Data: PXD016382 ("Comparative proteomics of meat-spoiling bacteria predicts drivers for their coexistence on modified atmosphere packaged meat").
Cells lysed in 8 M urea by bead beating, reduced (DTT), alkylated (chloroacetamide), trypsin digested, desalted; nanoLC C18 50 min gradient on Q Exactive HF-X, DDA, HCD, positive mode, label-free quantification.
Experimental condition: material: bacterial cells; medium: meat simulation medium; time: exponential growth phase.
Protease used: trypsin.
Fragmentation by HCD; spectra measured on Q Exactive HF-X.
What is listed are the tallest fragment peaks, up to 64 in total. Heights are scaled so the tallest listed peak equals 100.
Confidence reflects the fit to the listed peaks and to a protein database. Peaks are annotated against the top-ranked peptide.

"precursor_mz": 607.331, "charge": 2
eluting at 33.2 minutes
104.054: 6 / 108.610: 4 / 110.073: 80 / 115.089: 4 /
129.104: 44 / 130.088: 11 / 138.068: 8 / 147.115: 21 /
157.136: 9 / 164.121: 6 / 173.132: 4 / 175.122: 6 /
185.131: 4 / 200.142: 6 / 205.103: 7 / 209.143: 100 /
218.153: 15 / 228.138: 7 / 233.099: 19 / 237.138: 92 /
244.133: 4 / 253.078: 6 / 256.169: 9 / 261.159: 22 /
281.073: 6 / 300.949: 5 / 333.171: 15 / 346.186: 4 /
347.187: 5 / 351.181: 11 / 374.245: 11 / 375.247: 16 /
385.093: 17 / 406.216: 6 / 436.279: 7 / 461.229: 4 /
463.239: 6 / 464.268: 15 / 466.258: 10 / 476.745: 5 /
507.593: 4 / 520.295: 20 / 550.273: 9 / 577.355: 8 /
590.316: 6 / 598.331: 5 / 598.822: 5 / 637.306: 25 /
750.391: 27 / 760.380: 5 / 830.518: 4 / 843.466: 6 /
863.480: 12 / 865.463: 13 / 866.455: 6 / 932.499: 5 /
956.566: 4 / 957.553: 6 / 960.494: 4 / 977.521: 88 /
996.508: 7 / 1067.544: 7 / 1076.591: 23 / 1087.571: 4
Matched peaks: 147.12 is y1 +K, 218.15 is y2 +A, 406.22 is y4 +GM, 463.24 is y5 +G, 550.27 is y6 +S, 637.31 is y7 +S, 750.39 is y8 +I, 863.48 is y9 +I, 977.52 is y10 +N, 1076.59 is y11 +V, 237.14 is b2 +HV, 351.18 is b3 +N, 464.27 is b4 +I, 577.36 is b5 +I, 865.46 is b9, 996.51 is b10 +M, 1067.54 is b11 +A, 129.10 is y1-H2O, 130.09 is y1-NH3, 200.14 is y2-H2O, 960.49 is y10-NH3, 333.17 is b3-H2O, 209.14 is a2, 598.82 is precursor-NH3²⁺, 228.14 is int(NI), 104.05 is M immonium, 110.07 is H immonium
Ranked matches:
* HVNIISSGGMAK: 0.99
Monoisotopic mass: 1212.6285 Da; Share of listed intensity explained: 71%; Backbone bonds with an ion: 11 of 11; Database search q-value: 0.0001; From protein: S4 domain-containing protein YaaA (yaaA, A0AAW9JVV7); Residues: 20-31; Stretches of unproven order: none